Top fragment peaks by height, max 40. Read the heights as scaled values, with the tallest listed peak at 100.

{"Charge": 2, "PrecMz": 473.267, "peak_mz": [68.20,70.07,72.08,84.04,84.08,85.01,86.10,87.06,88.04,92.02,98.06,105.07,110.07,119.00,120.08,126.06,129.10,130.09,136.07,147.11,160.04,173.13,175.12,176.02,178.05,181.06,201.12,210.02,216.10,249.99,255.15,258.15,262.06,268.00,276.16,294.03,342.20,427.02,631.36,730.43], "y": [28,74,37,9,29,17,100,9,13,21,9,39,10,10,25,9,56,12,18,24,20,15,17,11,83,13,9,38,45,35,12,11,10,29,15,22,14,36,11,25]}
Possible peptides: {"SQVELLEK": "99%"}
Mods: none
Assignments: imm. L/I = 86.10; y1-H2O = 129.10; b2 = 216.10; imm. V = 72.08; imm. K-NH3 = 84.08; y6 = 730.43; y1 = 147.11; y2 = 276.16; int VEL = 342.20; y1-NH3 = 130.09; y5 = 631.36; y2-H2O = 258.15; imm. E-H2O = 84.04

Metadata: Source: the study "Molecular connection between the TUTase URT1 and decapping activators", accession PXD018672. The analysed material came from Arabidopsis thaliana. Digestion: trypsin.